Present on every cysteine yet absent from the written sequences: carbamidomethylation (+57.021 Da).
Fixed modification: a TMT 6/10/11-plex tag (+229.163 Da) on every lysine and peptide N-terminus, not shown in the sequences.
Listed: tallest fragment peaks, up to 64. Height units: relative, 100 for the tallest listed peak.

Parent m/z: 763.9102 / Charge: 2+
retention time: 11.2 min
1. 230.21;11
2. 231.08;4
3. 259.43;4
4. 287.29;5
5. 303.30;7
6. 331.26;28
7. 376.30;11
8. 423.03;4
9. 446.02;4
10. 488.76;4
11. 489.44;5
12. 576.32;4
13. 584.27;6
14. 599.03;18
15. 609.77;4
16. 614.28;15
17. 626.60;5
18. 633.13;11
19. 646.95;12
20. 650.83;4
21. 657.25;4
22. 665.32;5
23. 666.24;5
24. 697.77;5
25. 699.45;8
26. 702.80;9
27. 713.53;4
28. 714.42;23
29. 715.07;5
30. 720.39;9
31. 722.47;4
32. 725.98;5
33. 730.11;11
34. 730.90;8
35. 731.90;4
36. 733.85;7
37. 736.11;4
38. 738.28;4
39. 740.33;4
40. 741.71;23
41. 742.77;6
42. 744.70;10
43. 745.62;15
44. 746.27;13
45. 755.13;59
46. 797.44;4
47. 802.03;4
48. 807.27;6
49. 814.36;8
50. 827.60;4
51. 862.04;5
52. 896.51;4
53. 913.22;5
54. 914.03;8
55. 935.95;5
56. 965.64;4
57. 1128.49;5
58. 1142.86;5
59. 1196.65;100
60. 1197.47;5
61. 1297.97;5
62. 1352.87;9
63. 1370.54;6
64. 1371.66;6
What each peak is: 814.36 = y7, 1196.65 = y11, 331.26 = b1, 614.28 = b4, 713.53 = b5, 827.60 = b6, 1128.49 = b9, 1352.87 = b11, 797.44 = y7-NH3, 896.51 = y8-NH3, 303.30 = a1, 599.03 = y11++ or y5, 755.13 = p-H2O++, 1197.47 = y11 isotope
First choice: TPGEVNTSLHSR
How sure: 99%
Calculated monoisotopic mass: 1525.8052 Da
Mass error: +0.5 ppm
Cleavages seen: 6 of 11
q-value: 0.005
Protein match: DNA excision repair protein ERCC-6-like (Ercc6l, Q8BHK9)
Position in protein: 1073-1084
Precursor neutral mass: 1525.806 Da
Order not fixed by the main ion series: P2-E4, T7-L9, H10-S11

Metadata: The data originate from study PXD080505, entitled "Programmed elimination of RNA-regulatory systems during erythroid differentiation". Organisms in this study: Homo sapiens and Mus musculus. Proteolysis: trypsin. Note that fragmentation was by CID. Fragment m/z values are accurate only to about 0.5.